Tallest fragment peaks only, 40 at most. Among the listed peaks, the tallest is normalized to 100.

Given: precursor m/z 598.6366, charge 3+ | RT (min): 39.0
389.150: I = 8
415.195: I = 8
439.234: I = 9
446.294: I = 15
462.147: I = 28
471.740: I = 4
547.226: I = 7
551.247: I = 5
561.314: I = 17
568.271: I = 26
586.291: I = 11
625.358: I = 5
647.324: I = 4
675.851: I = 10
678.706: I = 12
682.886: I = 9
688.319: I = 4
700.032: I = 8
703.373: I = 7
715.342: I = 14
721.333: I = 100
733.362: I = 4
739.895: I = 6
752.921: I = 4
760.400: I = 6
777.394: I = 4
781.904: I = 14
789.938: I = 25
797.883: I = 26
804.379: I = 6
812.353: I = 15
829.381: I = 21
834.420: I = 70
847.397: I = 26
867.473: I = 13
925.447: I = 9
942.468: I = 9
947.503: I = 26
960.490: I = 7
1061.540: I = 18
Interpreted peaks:
y_4: 561.31
y_5: 721.33
y_6: 834.42
y_7: 947.50
y_8: 1061.54
b_5: 586.29
b_6: 733.36
b_7: 847.40
b_8: 960.49
b_4-H2O: 439.23
b_5-H2O: 568.27
b_6-H2O: 715.34
b_7-H2O: 829.38
b_7-H2O++: 415.20
b_8-H2O: 942.47
b_8-H2O++: 471.74
int LC[Carbamidomethyl]D: 389.15
int C[Carbamidomethyl]DW: 462.15
Interpretation: EAKQEFNLLC[Carbamidomethyl]DWIK
Assignment confidence: strong, 90%
Next best: none
Mods: carbamidomethylation on C10
Formula: C81H124N20O24S
Theoretical neutral mass: 1792.8818 Da
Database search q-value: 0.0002

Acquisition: The biological source of the sample is Arabidopsis thaliana. Experimental condition: material: rosette leaf, StrepTactin affinity eluate. The proteins had been digested by trypsin. Instrument for these spectra: Q Exactive.